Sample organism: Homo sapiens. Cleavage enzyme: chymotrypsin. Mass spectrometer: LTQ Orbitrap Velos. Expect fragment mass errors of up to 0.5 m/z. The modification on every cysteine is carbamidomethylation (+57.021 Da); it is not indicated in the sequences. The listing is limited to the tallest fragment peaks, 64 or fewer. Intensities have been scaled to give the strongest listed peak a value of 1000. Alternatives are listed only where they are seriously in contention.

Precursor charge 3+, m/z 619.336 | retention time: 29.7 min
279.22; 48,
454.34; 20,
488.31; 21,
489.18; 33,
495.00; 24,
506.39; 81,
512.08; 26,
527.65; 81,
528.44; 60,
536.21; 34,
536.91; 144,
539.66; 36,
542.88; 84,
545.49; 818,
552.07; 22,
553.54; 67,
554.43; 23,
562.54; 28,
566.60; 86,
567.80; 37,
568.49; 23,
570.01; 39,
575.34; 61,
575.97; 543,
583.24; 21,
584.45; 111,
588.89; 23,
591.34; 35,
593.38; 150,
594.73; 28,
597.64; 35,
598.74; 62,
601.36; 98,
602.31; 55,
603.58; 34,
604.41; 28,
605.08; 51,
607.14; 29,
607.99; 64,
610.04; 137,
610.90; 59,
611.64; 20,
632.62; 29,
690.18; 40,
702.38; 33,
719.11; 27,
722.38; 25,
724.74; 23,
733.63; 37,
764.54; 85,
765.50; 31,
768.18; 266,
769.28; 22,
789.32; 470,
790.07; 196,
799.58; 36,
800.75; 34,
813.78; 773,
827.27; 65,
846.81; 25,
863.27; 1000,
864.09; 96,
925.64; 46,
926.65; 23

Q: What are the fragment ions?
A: 593.38 y5, 722.38 y6, 584.45 b5, 813.78 b15^2, 542.88 b15^3, 863.27 b16^2, 575.97 b16^3

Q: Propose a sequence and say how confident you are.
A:
1) ARVEKIPGGIIEDSCVL (0.99)

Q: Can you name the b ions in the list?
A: b5, b15 and b16.

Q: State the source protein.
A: T-complex protein 1 subunit gamma (CCT3, P49368), residues 199 to 215.

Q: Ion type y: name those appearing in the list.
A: y5 and y6.

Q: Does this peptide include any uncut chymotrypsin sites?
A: None present.